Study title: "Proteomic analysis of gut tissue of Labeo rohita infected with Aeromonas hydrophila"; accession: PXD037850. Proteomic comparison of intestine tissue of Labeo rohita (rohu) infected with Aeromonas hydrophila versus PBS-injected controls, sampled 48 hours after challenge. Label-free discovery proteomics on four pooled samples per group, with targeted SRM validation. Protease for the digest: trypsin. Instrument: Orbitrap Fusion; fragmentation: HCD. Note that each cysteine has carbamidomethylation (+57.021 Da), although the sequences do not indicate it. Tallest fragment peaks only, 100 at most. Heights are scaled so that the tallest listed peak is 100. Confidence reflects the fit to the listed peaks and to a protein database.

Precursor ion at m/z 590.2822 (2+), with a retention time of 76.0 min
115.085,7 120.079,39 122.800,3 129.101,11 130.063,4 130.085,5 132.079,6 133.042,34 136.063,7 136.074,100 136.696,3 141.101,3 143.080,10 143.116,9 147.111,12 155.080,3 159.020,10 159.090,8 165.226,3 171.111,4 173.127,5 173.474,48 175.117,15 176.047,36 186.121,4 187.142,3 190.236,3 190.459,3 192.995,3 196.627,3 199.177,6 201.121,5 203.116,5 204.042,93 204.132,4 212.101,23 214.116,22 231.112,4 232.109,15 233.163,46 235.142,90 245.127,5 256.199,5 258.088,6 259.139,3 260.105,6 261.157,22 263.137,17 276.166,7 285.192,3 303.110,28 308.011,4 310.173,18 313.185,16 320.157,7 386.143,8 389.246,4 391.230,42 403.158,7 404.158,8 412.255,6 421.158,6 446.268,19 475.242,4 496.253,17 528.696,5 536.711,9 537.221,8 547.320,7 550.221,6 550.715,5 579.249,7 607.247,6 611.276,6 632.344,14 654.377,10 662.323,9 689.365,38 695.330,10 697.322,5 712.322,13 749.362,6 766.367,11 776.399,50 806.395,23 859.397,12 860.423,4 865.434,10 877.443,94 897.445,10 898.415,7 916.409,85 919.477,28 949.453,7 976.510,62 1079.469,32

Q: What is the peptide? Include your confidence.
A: [Carbamyl]-CVTSGWGLTR, probable, 90%

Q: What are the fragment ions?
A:
877.443  y8
204.042  b1
976.510  y9
776.399  y7
689.365  y6
176.047  a1
133.042  immonium C(cam)
303.110  b2
446.268  y4
175.117  y1
632.344  y5
386.143  b3-H2O
404.158  b3
159.090  immonium W
276.166  y2
389.246  y3
860.423  y8-NH3
259.139  y2-NH3

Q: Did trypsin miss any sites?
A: No missed sites.

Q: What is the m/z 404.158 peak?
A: That's b3 at m/z 404.158, in other words the first 3 residues (CVT), charge 1+.